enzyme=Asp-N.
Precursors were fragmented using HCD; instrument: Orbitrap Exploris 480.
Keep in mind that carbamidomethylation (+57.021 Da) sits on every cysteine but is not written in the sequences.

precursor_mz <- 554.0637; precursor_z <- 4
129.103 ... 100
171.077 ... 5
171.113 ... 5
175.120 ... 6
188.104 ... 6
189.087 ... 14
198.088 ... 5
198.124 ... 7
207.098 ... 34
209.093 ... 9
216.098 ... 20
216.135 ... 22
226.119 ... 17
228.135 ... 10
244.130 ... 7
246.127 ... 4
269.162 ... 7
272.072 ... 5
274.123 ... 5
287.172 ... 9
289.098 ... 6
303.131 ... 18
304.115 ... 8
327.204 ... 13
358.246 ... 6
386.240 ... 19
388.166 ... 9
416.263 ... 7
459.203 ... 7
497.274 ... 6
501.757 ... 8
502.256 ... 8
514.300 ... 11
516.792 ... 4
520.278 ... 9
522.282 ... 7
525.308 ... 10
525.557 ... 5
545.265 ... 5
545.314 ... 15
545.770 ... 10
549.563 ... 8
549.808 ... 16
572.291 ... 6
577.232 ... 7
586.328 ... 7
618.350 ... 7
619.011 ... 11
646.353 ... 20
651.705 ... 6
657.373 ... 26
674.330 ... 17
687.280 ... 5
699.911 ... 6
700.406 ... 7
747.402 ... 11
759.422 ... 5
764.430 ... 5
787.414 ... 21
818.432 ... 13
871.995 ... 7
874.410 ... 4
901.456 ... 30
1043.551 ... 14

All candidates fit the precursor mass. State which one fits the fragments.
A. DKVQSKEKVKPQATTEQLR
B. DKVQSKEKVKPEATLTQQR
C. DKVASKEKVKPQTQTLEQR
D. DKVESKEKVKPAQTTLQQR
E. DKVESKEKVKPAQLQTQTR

Answer A: DKVQSKEKVKPQATTEQLR.

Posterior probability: 99%
Annotation: y1 175.12; a2 216.14; b2-H2O 226.12; b2 244.13; KEK internal 386.24; y3 416.26; y9 2+ 522.28; y18 4+ 525.31; y18 4+ 13C 525.56; parent-H2O 4+ 549.56; parent-NH3 4+ 549.81; y10 2+ 586.33; y5 646.35; y17 3+ 657.37; y12 2+ 699.91; y6 747.40; y13 2+ 764.43; y7 818.43; y15 2+ 872.00; y9 1043.55